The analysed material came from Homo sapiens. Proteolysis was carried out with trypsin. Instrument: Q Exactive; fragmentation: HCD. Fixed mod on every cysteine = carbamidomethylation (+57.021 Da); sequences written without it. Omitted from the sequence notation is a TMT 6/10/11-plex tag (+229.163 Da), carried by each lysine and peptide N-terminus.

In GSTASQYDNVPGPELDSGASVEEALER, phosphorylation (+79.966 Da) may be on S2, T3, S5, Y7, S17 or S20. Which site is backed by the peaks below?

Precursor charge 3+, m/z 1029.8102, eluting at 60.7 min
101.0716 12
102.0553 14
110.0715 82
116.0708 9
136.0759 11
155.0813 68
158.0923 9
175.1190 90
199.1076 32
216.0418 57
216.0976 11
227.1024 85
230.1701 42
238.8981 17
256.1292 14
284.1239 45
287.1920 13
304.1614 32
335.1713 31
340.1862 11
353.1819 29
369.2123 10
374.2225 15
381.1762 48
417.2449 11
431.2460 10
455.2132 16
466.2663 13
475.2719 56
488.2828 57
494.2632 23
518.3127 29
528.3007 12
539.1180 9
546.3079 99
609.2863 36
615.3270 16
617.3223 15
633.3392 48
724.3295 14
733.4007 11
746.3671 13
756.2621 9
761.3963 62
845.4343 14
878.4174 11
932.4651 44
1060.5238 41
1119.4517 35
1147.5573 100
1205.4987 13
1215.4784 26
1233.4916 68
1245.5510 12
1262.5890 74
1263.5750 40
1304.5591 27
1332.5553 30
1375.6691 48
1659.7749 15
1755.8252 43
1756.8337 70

It is Y7, and not S5, that fits b5+ at 633.3392 and b6+ at 761.3963. What is seen for b3+ at 475.2719, b4+ at 546.3079 and b6+ at 761.3963 fits Y7 and does not fit T3. A fit to b3+ at 475.2719, b4+ at 546.3079 and b6+ at 761.3963 is obtained with Y7 and not with S2. Y7 is the site: GSTASQY(ph)DNVPGPELDSGASVEEALER.

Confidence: 99%
Ions assigned:
175.12 y1+
304.16 y2+
417.24 y3+
488.28 y4+
617.32 y5+
746.37 y6+
845.43 y7+
932.47 y8+
1060.52 y10+
1147.56 y11+
1262.59 y12+
1375.67 y13+
1755.83 y17+
878.42 y17++
287.19 b1+
374.22 b2+
475.27 b3+
546.31 b4+
633.34 b5+
761.40 b6+
1119.45 b8+
1233.49 b9+
1332.56 b10+
158.09 y1-NH3+
1245.55 y12-NH3+
528.30 b4-H2O+
615.33 b5-H2O+
1215.48 b9-H2O+
518.31 a4+
733.40 a6+
1205.50 a9+
155.08 PG internal
199.11 PE-CO internal
216.10 SQ internal
227.10 PE internal
284.12 GPE internal
340.19 PEL internal
381.18 PGPE internal
455.21 PELD internal
494.26 PGPEL internal
609.29 PGPELD internal
101.07 imm(Q)
102.06 imm(E)
136.08 imm(Y)
216.04 imm(Y(ph))
230.17 tag ion
1756.83 y17+ isotope